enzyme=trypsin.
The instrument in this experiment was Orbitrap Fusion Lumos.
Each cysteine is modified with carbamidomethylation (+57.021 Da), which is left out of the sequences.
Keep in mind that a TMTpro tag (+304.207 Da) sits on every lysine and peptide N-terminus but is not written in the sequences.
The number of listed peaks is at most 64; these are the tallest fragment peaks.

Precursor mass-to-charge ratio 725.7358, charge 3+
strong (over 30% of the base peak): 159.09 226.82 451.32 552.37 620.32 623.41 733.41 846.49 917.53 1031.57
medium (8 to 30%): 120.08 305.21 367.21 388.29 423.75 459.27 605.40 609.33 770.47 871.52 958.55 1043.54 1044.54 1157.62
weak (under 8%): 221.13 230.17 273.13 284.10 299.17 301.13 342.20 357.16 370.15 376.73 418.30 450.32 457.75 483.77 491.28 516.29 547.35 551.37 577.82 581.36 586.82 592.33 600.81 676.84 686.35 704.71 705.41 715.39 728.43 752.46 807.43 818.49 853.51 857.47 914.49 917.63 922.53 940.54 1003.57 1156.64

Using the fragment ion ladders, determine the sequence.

The precursor is at m/z 725.7358, its charge is 3+, and its neutral mass is 2174.186 Da.

The y ladder begins at 19.018 (water plus a proton) and is read from the C-terminus:
y1 451.32: +432.30 = K(+304.21)
y2 552.37: +101.05 = T
y3 623.41: +71.04 = A
y4 770.47: +147.06 = F
y5 871.52: +101.05 = T
y6 958.55: +87.03 = S
The gap from the last y ion to the whole peptide (MH+) is 1216.64, which corresponds to a gap, not read here

b-ion ladder, read starting at the N-terminus, from a single proton (1.007):
b ion 491.28: +490.27 = possibly W, or A + D, or E + G, after taking off the terminal +304.21
b ion 620.32: +129.04 = E
b ion 733.41: +113.09 = L/I
b ion 846.49: +113.08 = L/I
b ion 917.53: +71.04 = A
b ion 1031.57: +114.04 = N

Given the precursor mass, the b ion at 1031.57 and the y ion at 958.55 break bonds that are 186.08 apart: W

These steps get as far as <490.27>ELLANWSTFATK, leaving the gaps open. L = Leu or Ile.

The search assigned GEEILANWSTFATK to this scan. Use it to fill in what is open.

490.27 Da is (+304.21)-GE, whose residues add up to 490.271.
Total: 2174.187 Da calculated, 2174.186 Da from the precursor.

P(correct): 99%
Peak identities: 733.41 -> b4, 552.37 -> y2, 1031.57 -> b7, 623.41 -> y3, 451.32 -> y1, 846.49 -> b5, 620.32 -> b3, 159.09 -> W immonium, 917.53 -> b6, 770.47 -> y4, 871.52 -> y5, 958.55 -> y6, 120.08 -> F immonium, 305.21 -> cleaved tag, 605.40 -> y3-H2O, 705.41 -> a4, 301.13 -> int. NW, 491.28 -> b2, 273.13 -> int. NW-CO, 299.17 -> int. LAN, 715.39 -> b4-H2O, 853.51 -> y5-H2O, 752.46 -> y4-H2O, 940.54 -> y6-H2O, 818.49 -> a5, 1003.57 -> a7, 376.73 -> y4-H2O(2+), 592.33 -> a3